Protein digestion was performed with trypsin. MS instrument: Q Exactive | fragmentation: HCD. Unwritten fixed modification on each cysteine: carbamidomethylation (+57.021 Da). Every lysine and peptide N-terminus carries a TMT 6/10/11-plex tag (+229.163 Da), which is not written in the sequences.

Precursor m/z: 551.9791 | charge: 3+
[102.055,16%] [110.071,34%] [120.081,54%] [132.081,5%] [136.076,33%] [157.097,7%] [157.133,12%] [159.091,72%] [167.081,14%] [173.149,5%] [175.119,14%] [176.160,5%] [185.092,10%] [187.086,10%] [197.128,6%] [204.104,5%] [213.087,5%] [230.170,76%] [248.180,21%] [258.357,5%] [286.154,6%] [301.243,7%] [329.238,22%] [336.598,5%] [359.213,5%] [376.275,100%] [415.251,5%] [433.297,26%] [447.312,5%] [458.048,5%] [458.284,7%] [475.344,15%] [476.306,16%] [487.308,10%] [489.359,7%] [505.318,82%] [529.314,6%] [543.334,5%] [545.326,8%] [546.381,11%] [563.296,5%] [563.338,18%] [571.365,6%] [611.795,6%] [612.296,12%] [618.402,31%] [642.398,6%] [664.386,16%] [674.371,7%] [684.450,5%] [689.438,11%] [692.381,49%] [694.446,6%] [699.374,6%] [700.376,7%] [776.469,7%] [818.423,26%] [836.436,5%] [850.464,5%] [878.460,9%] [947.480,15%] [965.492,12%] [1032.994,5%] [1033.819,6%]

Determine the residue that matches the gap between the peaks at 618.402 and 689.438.
Spacing 71.036 -> alanine (A), residue mass 71.037.

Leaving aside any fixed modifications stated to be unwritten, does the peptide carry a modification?
Modifications to report: none.

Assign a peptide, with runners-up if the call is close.
VFSEWSAIEK
Estimated confidence: 0.99

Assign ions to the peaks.
- 102.055: immonium E
- 120.081: immonium F
- 159.091: immonium W
- 230.170: intact tag
- 301.243: a1
- 329.238: b1
- 376.275: y1
- 476.306: b2
- 487.308: y2-H2O
- 505.318: y2
- 545.326: b3-H2O
- 563.338: b3
- 618.402: y3
- 664.386: a4
- 674.371: b4-H2O
- 689.438: y4
- 692.381: b4
- 776.469: y5
- 850.464: a5
- 878.460: b5
- 947.480: b6-H2O
- 965.492: b6

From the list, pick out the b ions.
b1, b2, b3, b4, b5 and b6.

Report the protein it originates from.
Sorting nexin-4 (Snx4, Q91YJ2), residues 261 to 270 (other genes whose proteins hold it: 1).